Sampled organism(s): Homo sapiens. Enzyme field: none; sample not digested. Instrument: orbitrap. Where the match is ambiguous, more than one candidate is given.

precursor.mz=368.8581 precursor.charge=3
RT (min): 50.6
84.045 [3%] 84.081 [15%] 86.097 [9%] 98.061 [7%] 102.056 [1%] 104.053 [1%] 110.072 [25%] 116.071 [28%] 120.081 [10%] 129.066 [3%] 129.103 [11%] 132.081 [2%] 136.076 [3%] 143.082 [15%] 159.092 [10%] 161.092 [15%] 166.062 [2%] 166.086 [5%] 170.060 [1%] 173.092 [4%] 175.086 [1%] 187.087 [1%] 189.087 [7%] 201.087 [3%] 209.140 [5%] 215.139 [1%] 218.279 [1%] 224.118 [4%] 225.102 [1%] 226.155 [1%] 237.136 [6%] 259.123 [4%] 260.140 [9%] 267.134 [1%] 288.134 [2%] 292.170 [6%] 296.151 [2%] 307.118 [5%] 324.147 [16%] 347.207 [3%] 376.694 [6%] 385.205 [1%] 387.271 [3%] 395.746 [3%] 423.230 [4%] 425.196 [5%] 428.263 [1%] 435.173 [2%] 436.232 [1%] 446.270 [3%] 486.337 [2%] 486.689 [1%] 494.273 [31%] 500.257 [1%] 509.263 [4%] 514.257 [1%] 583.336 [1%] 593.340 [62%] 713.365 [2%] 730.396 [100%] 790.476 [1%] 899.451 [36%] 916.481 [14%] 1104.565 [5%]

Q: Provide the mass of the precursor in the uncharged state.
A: The m/z less the proton mass (1.00728), all multiplied by 3, is 1103.552 Da.

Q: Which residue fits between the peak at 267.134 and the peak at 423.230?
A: Taking the difference yields 156.096, in agreement with arginine (R), residue mass 156.101.

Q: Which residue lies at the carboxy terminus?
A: Phenylalanine, symbol F.

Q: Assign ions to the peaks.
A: {"y1 +F": 166.086, "y2 +T": 267.134, "y3 +R": 423.230, "y4 +A": 494.273, "y5 +V": 593.340, "y6 +H": 730.396, "y7 +W": 916.481, "y8^2+ +T": 509.263, "b2 +ST": 189.087, "y6-NH3": 713.365, "y7-NH3": 899.451, "y8-H2O^2+": 500.257, "a2": 161.092, "int. HV-CO": 209.140, "int. HV": 237.136, "int. TW-CO": 260.140, "int. TW": 288.134, "int. WH-CO": 296.151, "int. WH": 324.147, "int. TWH": 425.196, "int. VART": 428.263, "imm(H)": 110.072, "imm(F)": 120.081, "imm(W)": 159.092}

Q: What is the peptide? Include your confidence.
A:
* STWHVARTF, almost certain

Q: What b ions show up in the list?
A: b2.

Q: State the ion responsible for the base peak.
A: The ion y6 gives the peak at m/z 730.396; it corresponds to the last 6 residues (HVARTF), charge 1+.

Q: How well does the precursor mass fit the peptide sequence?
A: The mass error is +1.1 ppm, as the calculated m/z is 368.8577.